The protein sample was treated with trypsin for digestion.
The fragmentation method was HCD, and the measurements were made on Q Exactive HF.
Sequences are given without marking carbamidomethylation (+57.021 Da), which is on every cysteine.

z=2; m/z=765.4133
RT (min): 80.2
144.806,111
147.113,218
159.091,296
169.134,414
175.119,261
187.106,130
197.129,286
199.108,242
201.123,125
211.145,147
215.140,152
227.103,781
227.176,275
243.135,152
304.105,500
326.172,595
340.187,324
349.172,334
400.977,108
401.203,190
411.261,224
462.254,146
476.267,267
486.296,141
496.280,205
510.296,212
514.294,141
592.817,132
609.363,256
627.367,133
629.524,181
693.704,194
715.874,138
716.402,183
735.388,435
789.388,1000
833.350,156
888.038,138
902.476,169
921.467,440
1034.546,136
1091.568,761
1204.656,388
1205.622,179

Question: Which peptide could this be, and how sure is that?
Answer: VPEIGLWTATISDK
How sure: 0.99

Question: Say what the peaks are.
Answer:
y1: 147.113
y3: 349.172
y4: 462.254
y7: 735.388
y8: 921.467
y9: 1034.546
y10: 1091.568
y11: 1204.656
y13^2: 715.874
b2: 197.129
b3: 326.172
b5: 496.280
b6: 609.363
a2: 169.134
int. PE-CO: 199.108
int. IS: 201.123
int. TI: 215.140
int. PE: 227.103
int. EI: 243.135
int. PEI: 340.187
int. PEIGL: 510.296
imm W: 159.091

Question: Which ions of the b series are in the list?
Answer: b2, b3, b5 and b6.

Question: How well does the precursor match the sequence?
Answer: The mass error is -1.1 ppm, as the calculated m/z is 765.4141.

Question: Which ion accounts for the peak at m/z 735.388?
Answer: m/z 735.388 is assigned as y7, that is, the last 7 residues (TATISDK), charge 1+.

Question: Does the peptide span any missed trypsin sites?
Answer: No, none.